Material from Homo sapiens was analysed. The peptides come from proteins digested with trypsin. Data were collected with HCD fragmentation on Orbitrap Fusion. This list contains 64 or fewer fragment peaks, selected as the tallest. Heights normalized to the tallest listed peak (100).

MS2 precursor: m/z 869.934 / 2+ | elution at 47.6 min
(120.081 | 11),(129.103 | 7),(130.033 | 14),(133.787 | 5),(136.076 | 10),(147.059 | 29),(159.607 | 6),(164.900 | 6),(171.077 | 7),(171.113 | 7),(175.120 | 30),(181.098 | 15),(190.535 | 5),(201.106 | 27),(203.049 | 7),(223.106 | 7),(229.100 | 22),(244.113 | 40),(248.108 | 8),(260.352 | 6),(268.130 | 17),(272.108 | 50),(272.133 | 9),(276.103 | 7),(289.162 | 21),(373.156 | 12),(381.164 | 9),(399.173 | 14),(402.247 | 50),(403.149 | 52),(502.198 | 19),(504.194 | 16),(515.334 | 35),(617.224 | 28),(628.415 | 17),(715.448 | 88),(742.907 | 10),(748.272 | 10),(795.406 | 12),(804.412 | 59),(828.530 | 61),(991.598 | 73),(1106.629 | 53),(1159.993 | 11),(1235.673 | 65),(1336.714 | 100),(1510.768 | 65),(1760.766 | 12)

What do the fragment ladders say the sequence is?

The precursor has m/z 869.934 and charge 2+, which gives a neutral mass of 1737.853 Da.

y ladder (C-terminus first), start = water + proton (19.018):
y1 175.120: +156.102 = R
y2 289.162: +114.042 = N
y3 402.247: +113.085 = L/I
y4 515.334: +113.087 = L/I
y5 628.415: +113.081 = L/I
y6 715.448: +87.033 = S
y7 828.530: +113.082 = L/I
y8 991.598: +163.068 = Y
y9 1106.629: +115.031 = D
y10 1235.673: +129.044 = E
y11 1336.714: +101.041 = T
y12 1510.768: +174.054 = C(+71.04)
MH+ minus the last y ion: 228.09 = a gap that could be D + L/I, or E + V, or M + P, or N + N

Start at 1.007 (a proton) and follow the b series from the N-terminus:
b2 229.100: +228.093 = a gap that could be D + L/I, or E + V, or M + P, or N + N
b3 403.149: +174.049 = C(+71.04)
b4 504.194: +101.045 = T
b6 748.272: +244.078 = a gap that could be D + E, or M(+15.99) + P

So far the sequence reads {228.093}C(+71.04)TEDYLSLLLNR, with masses in place of the unread parts. Each L may be isoleucine.

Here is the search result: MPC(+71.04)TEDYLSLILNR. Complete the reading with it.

228.093: MP, 228.093 by calculation
Peptide mass: 1737.843 Da (calculated).

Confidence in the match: high, 99%
Interpreted peaks: 175.12: y(1) | 289.16: y(2) | 402.25: y(3) | 515.33: y(4) | 628.42: y(5) | 715.45: y(6) | 828.53: y(7) | 991.60: y(8) | 1106.63: y(9) | 1235.67: y(10) | 1336.71: y(11) | 1510.77: y(12) | 804.41: y(13)^2+ | 229.10: b(2) | 403.15: b(3) | 504.19: b(4) | 748.27: b(6) | 272.13: y(2)-NH3 | 795.41: y(13)-H2O^2+ | 201.11: a(2) | 244.11: int(PC(+71.04)-CO) | 248.11: int(C(+71.04)T-CO) | 272.11: int(PC(+71.04)) | 276.10: int(C(+71.04)T) | 373.16: int(PC(+71.04)T) | 502.20: int(PC(+71.04)TE) | 617.22: int(PC(+71.04)TED) | 136.08: Y immonium